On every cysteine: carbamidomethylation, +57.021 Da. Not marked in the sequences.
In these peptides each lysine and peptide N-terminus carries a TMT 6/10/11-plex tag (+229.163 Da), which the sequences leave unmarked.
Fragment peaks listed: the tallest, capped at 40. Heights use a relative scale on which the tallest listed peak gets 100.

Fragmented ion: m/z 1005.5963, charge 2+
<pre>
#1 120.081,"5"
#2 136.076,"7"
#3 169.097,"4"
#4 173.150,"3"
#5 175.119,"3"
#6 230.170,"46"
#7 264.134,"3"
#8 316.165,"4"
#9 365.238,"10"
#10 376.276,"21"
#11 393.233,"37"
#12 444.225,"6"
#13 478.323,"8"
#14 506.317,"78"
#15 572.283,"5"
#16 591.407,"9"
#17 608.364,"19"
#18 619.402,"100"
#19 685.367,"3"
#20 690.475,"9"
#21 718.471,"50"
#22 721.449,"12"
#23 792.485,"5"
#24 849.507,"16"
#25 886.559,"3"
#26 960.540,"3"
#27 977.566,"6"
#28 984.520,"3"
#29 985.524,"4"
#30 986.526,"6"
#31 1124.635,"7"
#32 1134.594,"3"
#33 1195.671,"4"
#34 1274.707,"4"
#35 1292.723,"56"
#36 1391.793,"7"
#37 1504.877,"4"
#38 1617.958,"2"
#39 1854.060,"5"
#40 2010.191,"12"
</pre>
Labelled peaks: 376.276 (y1) | 608.364 (y3) | 721.449 (y4) | 792.485 (y5) | 849.507 (y6) | 977.566 (y7) | 1124.635 (y8) | 1195.671 (y9) | 1292.723 (y10) | 1391.793 (y11) | 1504.877 (y12) | 1617.958 (y13) | 393.233 (b1) | 506.317 (b2) | 619.402 (b3) | 718.471 (b4) | 886.559 (b6) | 960.540 (y7-NH3) | 1274.707 (y10-H2O) | 365.238 (a1) | 478.323 (a2) | 591.407 (a3) | 690.475 (a4) | 2010.191 (prec) | 169.097 (int. PA) | 316.165 (int. PAF) | 444.225 (int. PAFQ) | 572.283 (int. PAFQGA) | 120.081 (imm. F) | 136.076 (imm. Y) | 230.170 (intact tag)
Peptide call: YLLVPAFQGALTMK
Estimated confidence: high
Modifications: only the fixed ones; Elemental formula: C90[13C]8H158N18[15N]2O22S; Error: -0.4 ppm; Intensity explained: 95%; Backbone bonds with an ion: 12 of 13; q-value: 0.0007; Source protein: Immunoglobulin-binding protein 1 (IGBP1, P78318); Location: 78-91; Taxon: Homo sapiens; Order not shown by the fragments: T12-M13

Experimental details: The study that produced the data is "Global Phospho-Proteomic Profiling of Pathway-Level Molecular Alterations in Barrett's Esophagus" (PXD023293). The sample was sourced from Homo sapiens. Proteolytic enzyme: trypsin. Measured on Q Exactive HF-X. Peaks come from MaxQuant's processed lists, in which most multiply charged fragments are given as 1+.